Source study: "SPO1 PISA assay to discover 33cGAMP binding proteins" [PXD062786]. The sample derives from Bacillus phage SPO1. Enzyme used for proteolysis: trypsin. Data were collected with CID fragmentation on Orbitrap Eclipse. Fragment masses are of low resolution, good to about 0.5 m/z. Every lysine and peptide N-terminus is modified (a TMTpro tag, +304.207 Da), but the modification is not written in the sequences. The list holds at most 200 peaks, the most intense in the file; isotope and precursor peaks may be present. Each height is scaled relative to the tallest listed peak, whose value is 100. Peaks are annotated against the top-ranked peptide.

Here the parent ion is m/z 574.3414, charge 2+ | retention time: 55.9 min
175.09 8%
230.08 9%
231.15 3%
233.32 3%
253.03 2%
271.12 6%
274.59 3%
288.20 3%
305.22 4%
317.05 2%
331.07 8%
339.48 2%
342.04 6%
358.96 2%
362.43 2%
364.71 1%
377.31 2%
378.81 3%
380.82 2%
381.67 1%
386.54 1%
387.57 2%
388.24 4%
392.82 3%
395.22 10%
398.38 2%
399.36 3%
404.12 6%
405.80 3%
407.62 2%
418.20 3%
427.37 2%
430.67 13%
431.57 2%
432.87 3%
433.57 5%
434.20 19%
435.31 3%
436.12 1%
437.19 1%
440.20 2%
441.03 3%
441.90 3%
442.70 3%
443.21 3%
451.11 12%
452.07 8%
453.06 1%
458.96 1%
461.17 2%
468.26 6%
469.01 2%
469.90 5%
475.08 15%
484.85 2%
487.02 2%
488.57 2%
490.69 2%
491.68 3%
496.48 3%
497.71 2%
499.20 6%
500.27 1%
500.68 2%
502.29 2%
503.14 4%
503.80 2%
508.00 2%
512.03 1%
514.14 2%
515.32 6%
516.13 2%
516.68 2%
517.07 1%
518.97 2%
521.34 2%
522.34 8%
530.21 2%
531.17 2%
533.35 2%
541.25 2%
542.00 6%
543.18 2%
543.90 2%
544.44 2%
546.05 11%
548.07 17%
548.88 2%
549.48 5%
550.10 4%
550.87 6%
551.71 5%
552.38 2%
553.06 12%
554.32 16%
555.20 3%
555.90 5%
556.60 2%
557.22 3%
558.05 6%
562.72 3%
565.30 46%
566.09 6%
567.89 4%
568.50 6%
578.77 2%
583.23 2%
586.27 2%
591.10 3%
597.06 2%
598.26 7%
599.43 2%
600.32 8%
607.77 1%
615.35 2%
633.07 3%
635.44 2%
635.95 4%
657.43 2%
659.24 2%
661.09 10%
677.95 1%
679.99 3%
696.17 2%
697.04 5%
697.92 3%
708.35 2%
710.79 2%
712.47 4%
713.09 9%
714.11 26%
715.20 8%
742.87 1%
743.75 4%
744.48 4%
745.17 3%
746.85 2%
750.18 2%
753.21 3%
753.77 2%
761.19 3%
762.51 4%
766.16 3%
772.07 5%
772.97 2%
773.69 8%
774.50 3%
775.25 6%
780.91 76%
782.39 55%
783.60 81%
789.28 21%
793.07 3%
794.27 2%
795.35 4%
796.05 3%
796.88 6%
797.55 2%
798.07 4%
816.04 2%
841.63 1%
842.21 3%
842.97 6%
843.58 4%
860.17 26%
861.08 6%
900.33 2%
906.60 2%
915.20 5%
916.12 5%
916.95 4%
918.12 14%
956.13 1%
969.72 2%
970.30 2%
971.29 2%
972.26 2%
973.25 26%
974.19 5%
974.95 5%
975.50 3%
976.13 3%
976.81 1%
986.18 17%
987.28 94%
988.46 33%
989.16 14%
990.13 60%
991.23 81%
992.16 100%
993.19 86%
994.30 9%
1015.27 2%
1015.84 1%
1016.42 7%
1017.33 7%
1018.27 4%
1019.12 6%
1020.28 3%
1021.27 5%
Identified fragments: 565.30 is precursor-H2O^2, 973.25 is b6, 860.17 is b5, 714.11 is y6, 789.28 is b4, 434.20 is b1, 548.07 is b2, 661.09 is b3, 715.20 is y6 M+1, 861.08 is b5 M+1, 974.19 is b6 M+1, 435.31 is b1 M+1, 842.21 is b5-H2O, 487.02 is y4, 548.88 is b2 M+1
Interpretation: ENLQALR - probable, 90%
Modifications: only the fixed ones
Monoisotopic mass: 1146.6682 Da
Bond coverage: 6 of 6
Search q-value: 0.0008
Precursor neutral mass: 1146.668 Da